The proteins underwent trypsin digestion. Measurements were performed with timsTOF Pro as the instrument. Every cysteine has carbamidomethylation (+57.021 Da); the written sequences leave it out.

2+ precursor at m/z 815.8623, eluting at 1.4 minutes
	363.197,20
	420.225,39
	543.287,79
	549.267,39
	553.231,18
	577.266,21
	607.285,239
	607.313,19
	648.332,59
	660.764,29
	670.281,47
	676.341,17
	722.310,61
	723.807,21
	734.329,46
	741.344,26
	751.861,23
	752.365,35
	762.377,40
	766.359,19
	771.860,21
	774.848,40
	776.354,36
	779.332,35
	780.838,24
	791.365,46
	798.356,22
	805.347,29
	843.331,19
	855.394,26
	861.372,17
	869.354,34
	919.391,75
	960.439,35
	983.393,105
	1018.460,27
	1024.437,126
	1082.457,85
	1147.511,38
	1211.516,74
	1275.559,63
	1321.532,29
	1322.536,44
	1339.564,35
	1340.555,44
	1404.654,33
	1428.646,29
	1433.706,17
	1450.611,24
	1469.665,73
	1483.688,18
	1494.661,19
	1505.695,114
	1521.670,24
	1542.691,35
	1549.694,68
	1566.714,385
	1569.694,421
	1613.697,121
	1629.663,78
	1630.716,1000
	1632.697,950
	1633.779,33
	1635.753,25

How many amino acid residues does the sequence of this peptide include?
13 residues.

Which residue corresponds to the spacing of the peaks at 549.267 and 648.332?
The residue mass of valine (V) is 99.068, which matches the gap of 99.065.

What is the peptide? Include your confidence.
YKQEVNM[Oxidation]DPM[Oxidation]STR [very high]

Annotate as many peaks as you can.
363.197  y3
420.225  b3
543.287  y5-64
549.267  b4
607.285  y5
648.332  b5
670.281  y11^2
722.310  y6
734.329  y12^2
762.377  b6
805.347  y7-64
869.354  y7
919.391  y8-64
960.439  b8-64
983.393  y8
1018.460  y9-64
1024.437  b8
1082.457  y9
1211.516  y10
1275.559  y11-64
1321.532  y11-18
1322.536  y11-17
1339.564  y11
1450.611  y12-17
1630.716  precursor

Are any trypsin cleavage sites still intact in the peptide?
Count: 1. Location: after K2.

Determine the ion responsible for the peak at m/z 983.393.
m/z 983.393 is assigned as y8, that is, the last 8 residues (NMDPMSTR), charge 1+.

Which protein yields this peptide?
Complement C3 (LOC115177199, A0A674DTC4, Salmo trutta), residues 886 to 898.

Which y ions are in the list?
y3, y5, y6, y7, y8, y9, y10, y11 and y12.